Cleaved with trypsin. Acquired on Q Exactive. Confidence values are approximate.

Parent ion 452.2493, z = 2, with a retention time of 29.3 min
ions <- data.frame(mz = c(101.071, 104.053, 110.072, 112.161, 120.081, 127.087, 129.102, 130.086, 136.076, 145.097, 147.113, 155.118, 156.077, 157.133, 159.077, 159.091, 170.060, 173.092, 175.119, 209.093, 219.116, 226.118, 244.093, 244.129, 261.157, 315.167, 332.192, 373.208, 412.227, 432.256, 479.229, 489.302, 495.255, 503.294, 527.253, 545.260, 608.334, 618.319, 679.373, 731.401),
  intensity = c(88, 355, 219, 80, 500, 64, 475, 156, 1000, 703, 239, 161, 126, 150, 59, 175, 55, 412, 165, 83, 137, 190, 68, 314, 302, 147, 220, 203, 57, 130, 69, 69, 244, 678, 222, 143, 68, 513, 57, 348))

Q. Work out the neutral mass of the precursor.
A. By the relation M = (m/z − 1.00728) × 2, M is 902.484 Da.

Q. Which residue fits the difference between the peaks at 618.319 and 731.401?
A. A difference of 113.082 is observed; it matches leucine or isoleucine (L/I), residue mass 113.084.

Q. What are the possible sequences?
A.
  TALDAGLSR (confidence 99%)

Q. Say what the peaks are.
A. 145.097 (a2) | 173.092 (b2) | 175.119 (y1) | 244.093 (DAG internal) | 432.256 (y4) | 503.294 (y5) | 618.319 (y6) | 731.401 (y7)

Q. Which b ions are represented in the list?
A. b2.

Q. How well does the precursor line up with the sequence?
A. +2.1 ppm, based on a calculated m/z of 452.2483.

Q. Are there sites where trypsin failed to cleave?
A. Missed sites: 0.

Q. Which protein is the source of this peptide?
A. 3-dehydroquinate synthase (TPE_0491, S5ZK80, Treponema pedis), residues 77 to 85.